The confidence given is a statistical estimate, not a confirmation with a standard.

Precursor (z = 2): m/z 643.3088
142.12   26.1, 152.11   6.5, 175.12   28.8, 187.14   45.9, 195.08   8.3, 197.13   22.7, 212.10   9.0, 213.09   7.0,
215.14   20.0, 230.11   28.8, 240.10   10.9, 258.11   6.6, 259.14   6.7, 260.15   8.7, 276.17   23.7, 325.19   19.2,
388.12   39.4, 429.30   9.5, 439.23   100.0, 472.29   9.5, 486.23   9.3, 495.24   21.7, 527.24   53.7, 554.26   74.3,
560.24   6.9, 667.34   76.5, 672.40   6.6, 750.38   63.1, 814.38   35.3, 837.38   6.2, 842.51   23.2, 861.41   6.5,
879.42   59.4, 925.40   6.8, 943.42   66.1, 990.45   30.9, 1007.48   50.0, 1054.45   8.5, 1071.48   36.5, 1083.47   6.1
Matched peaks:
  175.12 y1 +R
  276.17 y2 +T
  439.23 y3 +Y
  554.26 y4 +D
  667.34 y5 +L
  814.38 y6 +M(+15.99)
  943.42 y7 +E
  1071.48 y8 +Q
  215.14 b2 +LT
  259.14 y2-NH3
  750.38 y6-CH4SO
  879.42 y7-CH4SO
  925.40 y7-H2O
  1007.48 y8-CH4SO
  1054.45 y8-NH3
  527.24 y8-H2O^2
  197.13 b2-H2O
  325.19 b3-H2O
  187.14 a2
  212.10 int TQ-H2O
  230.11 int TQ
  240.10 int QE-H2O
  258.11 int QE
Proposed peptide: LTQEM(+15.99)LDYTR 0.99
PTMs: oxidation on M5 | Calculated mass: 1284.6020 Da | Explained intensity: 79% | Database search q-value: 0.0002 | Protein: Poly(3-hydroxyalkanoate) polymerase subunit PhaC (THSYN_06910, A0A2K8U579) | Taxon: Candidatus Thiodictyon | Order taken from the database: L1-T2

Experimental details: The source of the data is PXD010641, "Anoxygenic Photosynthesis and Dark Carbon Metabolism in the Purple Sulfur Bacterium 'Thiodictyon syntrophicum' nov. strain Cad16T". The sample was taken from Candidatus Thiodictyon syntrophicum str. Cad16. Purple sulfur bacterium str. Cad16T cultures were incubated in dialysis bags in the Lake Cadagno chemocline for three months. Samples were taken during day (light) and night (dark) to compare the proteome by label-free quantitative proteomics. Sample conditions: strain: Cad16T; genome: GCA_002813775.1; material: cells from in situ dialysis bag culture; medium: autotrophic Pfennig's medium II; setting: Lake Cadagno chemocline, in situ. Cleavage enzyme: trypsin. MS instrument: Q Exactive | fragmentation: HCD.